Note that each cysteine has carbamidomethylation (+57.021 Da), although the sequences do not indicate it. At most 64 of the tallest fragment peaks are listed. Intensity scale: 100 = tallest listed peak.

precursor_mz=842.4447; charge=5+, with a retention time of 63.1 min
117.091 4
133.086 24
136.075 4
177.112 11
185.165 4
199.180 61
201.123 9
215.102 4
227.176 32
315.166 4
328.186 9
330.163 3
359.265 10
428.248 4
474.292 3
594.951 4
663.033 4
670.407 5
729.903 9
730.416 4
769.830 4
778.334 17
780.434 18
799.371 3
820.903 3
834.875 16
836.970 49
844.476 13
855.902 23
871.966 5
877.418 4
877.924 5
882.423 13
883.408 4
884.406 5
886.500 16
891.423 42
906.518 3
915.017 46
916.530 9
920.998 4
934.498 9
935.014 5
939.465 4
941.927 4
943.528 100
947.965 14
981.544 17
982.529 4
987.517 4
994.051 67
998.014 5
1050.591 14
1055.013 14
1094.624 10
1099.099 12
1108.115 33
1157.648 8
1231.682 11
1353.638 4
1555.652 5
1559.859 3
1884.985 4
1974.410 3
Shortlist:
* LLGSYSDLHYGFLEDALVDLTGGVITNIHLHSSPVDLVK (0.99)
Theoretical neutral mass: 4207.1841 Da | Error: +0.7 ppm | Intensity explained: 79% | Bond coverage: 21 of 38 | Source protein: Calpain-13 (CAPN13, Q6MZZ7) | Position in protein: 176-214 | Order not shown by the fragments: G3-F12, L13-D15, N27-I28, P34-V35, L37-K39
Interpreted peaks: 359.265 -> y3, 474.292 -> y4, 670.407 -> y6, 844.476 -> y8, 981.544 -> y9, 1094.624 -> y10, 1231.682 -> y11, 729.903 -> y13(2+), 1559.859 -> y14, 780.434 -> y14(2+), 836.970 -> y15(2+), 886.500 -> y16(2+), 915.017 -> y17(2+), 943.528 -> y18(2+), 994.051 -> y19(2+), 663.033 -> y19(3+), 1050.591 -> y20(2+), 1108.115 -> y21(2+), 1157.648 -> y22(2+), 227.176 -> b2, 1353.638 -> b12, 855.902 -> b15(2+), 891.423 -> b16(2+), 947.965 -> b17(2+), 1055.013 -> b19(2+), 935.014 -> y18-NH3(2+), 1099.099 -> y21-H2O(2+), 882.423 -> b16-H2O(2+), 199.180 -> a2, 215.102 -> internal VD, 315.166 -> internal TGGV, 328.186 -> internal LVD, 330.163 -> internal DLT, 428.248 -> internal VITN, 136.075 -> Imm-Y

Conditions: Sample: Homo sapiens. The digest was prepared with trypsin. Method used for fragmentation: HCD.